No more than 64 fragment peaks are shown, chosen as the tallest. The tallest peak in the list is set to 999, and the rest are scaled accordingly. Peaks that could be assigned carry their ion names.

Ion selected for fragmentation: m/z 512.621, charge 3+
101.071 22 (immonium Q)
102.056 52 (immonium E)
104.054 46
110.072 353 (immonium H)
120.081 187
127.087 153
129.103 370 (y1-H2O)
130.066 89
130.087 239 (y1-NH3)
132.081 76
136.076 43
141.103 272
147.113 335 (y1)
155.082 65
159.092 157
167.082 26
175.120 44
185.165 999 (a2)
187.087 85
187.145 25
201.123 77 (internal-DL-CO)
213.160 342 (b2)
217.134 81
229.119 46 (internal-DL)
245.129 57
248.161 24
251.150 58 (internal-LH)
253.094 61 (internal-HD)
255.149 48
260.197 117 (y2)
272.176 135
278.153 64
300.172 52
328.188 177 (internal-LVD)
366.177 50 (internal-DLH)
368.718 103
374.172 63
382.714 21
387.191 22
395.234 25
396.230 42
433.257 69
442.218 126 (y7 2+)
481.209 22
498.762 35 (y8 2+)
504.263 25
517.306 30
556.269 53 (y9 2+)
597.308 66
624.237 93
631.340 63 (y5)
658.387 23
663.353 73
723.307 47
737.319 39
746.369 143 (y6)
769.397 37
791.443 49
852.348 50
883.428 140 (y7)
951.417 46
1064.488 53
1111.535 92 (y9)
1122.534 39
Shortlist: {"LVLVDLHDNQEIK": "99%"}
Calculated mass: 1534.8355 Da
Bond coverage: 8 of 12
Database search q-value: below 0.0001
Source protein: Phosphotransferase (emp-1, V5IP98)
Position in protein: 316-328
Observed mass: 1534.841 Da
Order not fixed by the main ion series: L1-V2, L3-V4, N9-E11

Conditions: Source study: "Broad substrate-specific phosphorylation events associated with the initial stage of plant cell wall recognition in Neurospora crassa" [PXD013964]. Organism of origin: Neurospora crassa. Sample conditions: strain: FGSC 2489; genotype: wild type; medium: Vogel's salts, pre-grown on 2% sucrose; treatment: D-xylose; dose: 2 mM; time: 2 minute. Digestion of the proteins employed trypsin. Instrument: Q Exactive.